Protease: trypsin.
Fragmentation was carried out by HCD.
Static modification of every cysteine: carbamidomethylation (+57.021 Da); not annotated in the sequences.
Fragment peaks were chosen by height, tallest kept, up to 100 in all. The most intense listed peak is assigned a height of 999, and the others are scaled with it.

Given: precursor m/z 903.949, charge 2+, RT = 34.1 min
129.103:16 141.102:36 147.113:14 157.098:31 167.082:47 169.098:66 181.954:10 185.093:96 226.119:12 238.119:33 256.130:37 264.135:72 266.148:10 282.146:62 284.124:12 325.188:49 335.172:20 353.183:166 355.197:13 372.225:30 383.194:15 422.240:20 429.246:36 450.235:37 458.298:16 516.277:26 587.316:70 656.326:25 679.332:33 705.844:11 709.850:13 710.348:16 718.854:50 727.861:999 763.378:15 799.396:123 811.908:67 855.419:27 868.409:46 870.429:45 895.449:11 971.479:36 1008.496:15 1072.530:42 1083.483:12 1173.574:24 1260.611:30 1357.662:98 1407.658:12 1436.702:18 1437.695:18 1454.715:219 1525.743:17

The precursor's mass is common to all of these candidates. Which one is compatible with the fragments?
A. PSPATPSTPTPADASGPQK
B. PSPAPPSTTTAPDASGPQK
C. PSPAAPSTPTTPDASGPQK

Best fit: B
Matches (b and y ions) = 16 for A, 24 for B and 16 for C.

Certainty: high, 99%
Ions assigned: {"129.10": "y1-18", "141.10": "int(PA-28)", "147.11": "y1", "157.10": "a2", "167.08": "b2-18", "169.10": "int(PA)", "185.09": "b2", "226.12": "int(PQ)", "238.12": "int(SPA-18)", "256.13": "int(SPA)", "264.14": "b3-18", "266.15": "int(PAP)", "282.15": "b3", "284.12": "int(APD)", "325.19": "a4", "335.17": "b4-18", "353.18": "b4", "355.20": "y3-17", "372.23": "y3", "383.19": "int(PPST)", "422.24": "a5", "429.25": "y4", "450.24": "b5", "516.28": "y5", "587.32": "y6", "679.33": "y14^2", "718.85": "y15-18^2", "727.86": "y15^2", "763.38": "y16^2", "799.40": "y8", "811.91": "y17^2", "855.42": "y18^2", "870.43": "y9", "971.48": "y10", "1008.50": "b11", "1072.53": "y11", "1173.57": "y12", "1260.61": "y13", "1357.66": "y14", "1436.70": "y15-18", "1437.70": "y15-17", "1454.72": "y15", "1525.74": "y16"}